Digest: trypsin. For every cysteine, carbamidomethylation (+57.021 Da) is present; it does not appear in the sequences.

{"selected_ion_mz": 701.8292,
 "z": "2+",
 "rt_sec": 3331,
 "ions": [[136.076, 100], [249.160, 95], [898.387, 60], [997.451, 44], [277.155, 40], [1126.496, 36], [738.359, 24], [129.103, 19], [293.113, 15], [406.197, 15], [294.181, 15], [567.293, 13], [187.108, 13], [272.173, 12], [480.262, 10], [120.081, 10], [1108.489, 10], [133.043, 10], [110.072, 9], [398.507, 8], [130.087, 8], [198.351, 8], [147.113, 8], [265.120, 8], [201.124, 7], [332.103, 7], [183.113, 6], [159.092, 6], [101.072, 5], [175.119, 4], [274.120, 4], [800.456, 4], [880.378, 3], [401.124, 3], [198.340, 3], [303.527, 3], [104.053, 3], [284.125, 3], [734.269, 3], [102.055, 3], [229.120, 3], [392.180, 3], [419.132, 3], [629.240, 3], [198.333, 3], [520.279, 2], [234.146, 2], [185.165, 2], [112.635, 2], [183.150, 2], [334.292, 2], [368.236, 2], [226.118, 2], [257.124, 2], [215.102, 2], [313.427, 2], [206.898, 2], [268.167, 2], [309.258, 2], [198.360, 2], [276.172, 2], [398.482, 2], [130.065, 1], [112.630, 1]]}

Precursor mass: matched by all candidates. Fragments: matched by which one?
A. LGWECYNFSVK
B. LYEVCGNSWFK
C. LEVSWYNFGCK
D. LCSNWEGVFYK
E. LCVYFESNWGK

B, which is LYEVCGNSWFK. How many b and y ions match? 1 for A, 10 for B, 1 for C, 2 for D and 2 for E.

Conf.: 99%
Assignments: {"E immonium": 102.055, "F immonium": 120.081, "y1-H2O": 129.103, "y1-NH3": 130.087, "C(cam) immonium": 133.043, "Y immonium": 136.076, "y1": 147.113, "W immonium": 159.092, "int. EV-CO": 201.124, "int. EV": 229.120, "a2": 249.160, "int. YE-CO": 265.120, "int. SW": 274.120, "y2-H2O": 276.172, "b2": 277.155, "int. YE": 293.113, "y2": 294.181, "int. CGN": 332.103, "int. YEV": 392.180, "b3": 406.197, "int. CGNS": 419.132, "y3": 480.262, "y4": 567.293, "y6": 738.359, "y7-H2O": 880.378, "y7": 898.387, "y8": 997.451, "y9-H2O": 1108.489, "y9": 1126.496}